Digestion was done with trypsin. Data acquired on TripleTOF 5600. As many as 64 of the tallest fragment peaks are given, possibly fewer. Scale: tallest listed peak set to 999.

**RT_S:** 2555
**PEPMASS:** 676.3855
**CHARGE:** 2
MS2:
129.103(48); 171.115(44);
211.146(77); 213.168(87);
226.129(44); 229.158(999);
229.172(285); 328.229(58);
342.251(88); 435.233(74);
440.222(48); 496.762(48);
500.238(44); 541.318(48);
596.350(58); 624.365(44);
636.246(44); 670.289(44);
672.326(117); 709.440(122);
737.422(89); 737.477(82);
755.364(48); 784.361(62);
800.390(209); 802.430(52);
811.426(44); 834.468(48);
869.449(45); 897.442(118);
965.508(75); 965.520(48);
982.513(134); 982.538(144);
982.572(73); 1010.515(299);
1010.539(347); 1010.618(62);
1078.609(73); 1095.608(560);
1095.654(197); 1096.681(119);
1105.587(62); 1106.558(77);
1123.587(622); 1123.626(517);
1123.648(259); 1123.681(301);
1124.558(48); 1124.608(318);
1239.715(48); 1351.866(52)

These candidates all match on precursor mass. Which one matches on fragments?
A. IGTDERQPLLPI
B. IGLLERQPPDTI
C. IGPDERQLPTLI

Answer: A
Count the b and y ions that match: 8 for A, 1 for B and 1 for C.

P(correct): 0.99
Ions assigned:
y2	229.158
a10	1095.608
b10	1123.626
b9	1010.515
b7	800.390
a9	982.538
b8	897.442
b6	672.326
y3	342.251
b10-NH3	1106.558
y2-H2O	211.146
b10-H2O	1105.587
b9-H2O++	496.762
b8-H2O++	440.222
a8	869.449
b2	171.115